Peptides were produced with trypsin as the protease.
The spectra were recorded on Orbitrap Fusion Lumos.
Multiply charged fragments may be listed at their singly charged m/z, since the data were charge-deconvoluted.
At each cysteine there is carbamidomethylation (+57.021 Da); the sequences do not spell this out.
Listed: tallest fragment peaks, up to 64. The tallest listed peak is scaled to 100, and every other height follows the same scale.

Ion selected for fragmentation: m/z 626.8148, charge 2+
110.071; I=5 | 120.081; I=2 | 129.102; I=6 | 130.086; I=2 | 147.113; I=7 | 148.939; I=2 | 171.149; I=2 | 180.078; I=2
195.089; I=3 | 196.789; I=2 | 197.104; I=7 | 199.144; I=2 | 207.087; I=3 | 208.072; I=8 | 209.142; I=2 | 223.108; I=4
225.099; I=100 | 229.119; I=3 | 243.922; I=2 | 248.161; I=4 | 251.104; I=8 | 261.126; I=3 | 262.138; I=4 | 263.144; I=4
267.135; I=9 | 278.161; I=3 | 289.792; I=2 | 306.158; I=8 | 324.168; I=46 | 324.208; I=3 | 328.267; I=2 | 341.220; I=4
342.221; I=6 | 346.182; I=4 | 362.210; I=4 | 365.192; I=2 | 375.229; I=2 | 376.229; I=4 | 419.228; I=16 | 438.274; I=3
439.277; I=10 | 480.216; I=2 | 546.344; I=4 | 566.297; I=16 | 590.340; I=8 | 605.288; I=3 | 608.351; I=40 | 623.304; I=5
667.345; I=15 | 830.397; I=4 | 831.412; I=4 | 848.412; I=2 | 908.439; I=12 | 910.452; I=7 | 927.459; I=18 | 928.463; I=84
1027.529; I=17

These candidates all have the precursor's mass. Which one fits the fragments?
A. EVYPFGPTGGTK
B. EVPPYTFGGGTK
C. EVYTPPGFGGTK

EVPPYTFGGGTK, candidate B. b and y ions matched to peaks: 4 for A, 9 for B and 5 for C.

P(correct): 99%
Identified fragments: {"imm(F)": 120.081, "y1-H2O": 129.102, "y1-NH3": 130.086, "y1": 147.113, "b2": 229.119, "y2": 248.161, "y4": 362.210, "y5": 419.228, "y6": 566.297, "y7": 667.345, "y8": 830.397, "y9": 927.459}